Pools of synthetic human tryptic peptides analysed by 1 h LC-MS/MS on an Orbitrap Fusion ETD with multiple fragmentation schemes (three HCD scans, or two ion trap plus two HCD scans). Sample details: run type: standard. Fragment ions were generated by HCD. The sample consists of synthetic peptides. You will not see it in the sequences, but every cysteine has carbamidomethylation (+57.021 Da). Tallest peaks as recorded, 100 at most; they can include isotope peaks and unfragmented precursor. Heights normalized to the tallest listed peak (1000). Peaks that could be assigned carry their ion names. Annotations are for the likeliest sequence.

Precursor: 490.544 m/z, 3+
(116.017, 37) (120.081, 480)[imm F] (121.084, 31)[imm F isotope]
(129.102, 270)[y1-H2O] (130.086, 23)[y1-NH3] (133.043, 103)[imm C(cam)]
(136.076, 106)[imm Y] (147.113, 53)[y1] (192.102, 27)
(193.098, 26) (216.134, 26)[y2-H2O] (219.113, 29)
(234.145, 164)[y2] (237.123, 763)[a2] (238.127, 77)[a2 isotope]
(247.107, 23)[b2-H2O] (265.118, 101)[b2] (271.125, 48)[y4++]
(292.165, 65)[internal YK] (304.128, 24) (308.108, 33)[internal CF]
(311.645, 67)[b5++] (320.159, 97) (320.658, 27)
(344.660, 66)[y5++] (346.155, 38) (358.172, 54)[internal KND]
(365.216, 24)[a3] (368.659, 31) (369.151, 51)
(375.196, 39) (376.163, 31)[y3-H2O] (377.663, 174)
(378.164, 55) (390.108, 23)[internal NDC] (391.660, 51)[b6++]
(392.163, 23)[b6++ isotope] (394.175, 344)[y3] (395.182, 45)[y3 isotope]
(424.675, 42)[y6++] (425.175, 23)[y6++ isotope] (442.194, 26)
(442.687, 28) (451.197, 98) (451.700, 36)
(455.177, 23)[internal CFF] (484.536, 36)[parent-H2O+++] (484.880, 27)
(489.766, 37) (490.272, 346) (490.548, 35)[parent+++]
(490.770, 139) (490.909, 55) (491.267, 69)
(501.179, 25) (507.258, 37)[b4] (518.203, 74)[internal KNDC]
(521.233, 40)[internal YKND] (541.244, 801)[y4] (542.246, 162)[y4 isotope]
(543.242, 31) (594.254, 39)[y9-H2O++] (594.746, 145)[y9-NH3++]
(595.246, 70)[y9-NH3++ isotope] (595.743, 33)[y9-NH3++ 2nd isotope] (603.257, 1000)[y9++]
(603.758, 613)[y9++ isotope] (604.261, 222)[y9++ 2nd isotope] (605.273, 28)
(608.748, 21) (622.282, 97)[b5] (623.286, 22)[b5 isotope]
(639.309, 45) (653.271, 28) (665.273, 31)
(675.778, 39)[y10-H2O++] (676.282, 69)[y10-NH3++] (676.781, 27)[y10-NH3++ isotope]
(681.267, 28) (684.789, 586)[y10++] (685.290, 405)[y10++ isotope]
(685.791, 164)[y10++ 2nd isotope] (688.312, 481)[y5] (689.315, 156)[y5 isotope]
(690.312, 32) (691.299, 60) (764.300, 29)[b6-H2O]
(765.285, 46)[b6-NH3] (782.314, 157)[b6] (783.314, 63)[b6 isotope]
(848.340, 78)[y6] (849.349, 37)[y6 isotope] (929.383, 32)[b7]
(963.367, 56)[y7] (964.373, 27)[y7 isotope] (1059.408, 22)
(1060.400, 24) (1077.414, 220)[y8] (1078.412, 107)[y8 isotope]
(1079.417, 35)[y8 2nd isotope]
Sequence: TYKNDCFFCSK
ID confidence: near certain
Mods: only the fixed ones; Monoisotopic mass: 1468.6115 Da; Cleavages seen: 10 of 10; Precursor neutral mass: 1468.610 Da; Order not shown by the fragments: none